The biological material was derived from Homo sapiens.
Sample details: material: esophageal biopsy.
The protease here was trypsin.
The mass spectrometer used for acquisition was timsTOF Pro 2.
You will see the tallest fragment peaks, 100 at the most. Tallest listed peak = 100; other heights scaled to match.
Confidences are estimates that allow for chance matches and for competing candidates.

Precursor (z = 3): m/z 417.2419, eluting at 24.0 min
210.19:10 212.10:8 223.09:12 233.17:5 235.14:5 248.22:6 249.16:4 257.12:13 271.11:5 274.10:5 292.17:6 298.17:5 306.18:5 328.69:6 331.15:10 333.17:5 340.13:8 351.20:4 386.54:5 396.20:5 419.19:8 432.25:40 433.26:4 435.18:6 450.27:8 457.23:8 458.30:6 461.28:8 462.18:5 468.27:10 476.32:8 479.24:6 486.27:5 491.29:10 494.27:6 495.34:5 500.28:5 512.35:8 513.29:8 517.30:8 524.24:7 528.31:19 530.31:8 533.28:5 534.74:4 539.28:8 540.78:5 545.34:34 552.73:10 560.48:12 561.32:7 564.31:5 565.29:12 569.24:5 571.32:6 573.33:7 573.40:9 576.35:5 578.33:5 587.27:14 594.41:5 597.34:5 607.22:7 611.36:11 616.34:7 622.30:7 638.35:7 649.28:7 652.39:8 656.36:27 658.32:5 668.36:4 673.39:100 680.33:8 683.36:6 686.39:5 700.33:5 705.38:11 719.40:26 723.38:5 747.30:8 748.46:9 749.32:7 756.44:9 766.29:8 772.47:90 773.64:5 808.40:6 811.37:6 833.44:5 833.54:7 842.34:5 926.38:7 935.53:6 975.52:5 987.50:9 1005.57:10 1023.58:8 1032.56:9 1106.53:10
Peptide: KVSYVQLKER, probability 99%
Elemental formula: C56H96N16O16
Precursor error: -12.1 ppm
Intensity explained: 36%
Backbone bonds with an ion: 6 of 9
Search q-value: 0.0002
Species: Homo sapiens
Observed mass: 1248.704 Da
Residues whose order the peaks leave open: V2-S3, K8-R10
Explained peaks: 673.39 y5 | 772.47 y6 | 432.25 y3 | 545.34 y4 | 656.36 y5-NH3 | 528.31 y4-NH3 | 705.38 b6 | 468.27 y7++ | 561.32 y9++ | 935.53 y7 | 328.69 y5-NH3++ | 298.17 b3-NH3